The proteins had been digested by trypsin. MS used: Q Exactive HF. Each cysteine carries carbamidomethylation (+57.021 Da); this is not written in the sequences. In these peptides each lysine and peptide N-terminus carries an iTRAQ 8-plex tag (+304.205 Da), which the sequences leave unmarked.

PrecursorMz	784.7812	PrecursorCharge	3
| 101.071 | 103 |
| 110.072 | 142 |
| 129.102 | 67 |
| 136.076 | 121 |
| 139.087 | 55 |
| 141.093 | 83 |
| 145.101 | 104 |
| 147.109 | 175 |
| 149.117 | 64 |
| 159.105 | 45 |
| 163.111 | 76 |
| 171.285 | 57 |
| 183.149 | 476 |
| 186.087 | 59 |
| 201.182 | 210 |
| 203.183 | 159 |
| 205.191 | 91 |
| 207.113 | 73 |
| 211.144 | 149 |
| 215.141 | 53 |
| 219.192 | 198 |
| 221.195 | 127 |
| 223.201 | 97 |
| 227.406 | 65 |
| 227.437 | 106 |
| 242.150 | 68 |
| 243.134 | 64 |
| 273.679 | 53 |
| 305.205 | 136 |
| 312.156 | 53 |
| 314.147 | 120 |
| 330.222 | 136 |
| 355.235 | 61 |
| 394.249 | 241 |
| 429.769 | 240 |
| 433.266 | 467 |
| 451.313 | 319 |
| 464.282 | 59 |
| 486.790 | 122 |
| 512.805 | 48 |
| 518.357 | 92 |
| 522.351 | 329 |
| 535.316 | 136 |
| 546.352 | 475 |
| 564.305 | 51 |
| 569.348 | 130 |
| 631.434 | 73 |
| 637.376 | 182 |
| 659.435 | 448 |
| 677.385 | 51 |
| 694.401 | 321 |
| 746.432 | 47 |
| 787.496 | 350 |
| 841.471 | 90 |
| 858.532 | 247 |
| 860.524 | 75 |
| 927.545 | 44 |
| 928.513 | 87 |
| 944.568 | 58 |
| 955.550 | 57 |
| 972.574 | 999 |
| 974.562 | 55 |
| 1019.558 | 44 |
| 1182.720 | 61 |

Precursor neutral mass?
2351.322 Da, i.e. (m/z − 1.00728) × 3.

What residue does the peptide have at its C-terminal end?
K = lysine.

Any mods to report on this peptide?
Yes. To report: deamidation on N14.

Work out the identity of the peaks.
m/z 451.313: y1
m/z 522.351: y2
m/z 637.376: y3
m/z 694.401: y4
m/z 841.471: y5
m/z 928.513: y6
m/z 433.266: b1
m/z 546.352: b2
m/z 659.435: b3
m/z 787.496: b4
m/z 858.532: b5
m/z 972.574: b6
m/z 1182.720: b8
m/z 677.385: y4-NH3
m/z 955.550: b6-NH3
m/z 518.357: a2
m/z 631.434: a3
m/z 183.149: internal-PI-CO
m/z 186.087: internal-AN
m/z 211.144: internal-PI
m/z 242.150: internal-LQ
m/z 243.134: internal-LE
m/z 314.147: internal-QAN
m/z 355.235: internal-LLQ
m/z 101.071: imm(Q)

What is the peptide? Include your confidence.
QLLQANPILESFGN[Deamidated]AK
Confidence in the match: 99%
Close rivals: none found

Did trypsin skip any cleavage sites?
No.

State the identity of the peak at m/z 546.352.
At m/z 546.352 the ion is b2, which denotes the first 2 residues (QL), charge 1+.

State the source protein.
Myosin-10 (MYH10, A0A452F6C9), residues 216 to 231; the same sequence is also encoded elsewhere (other genes: 3).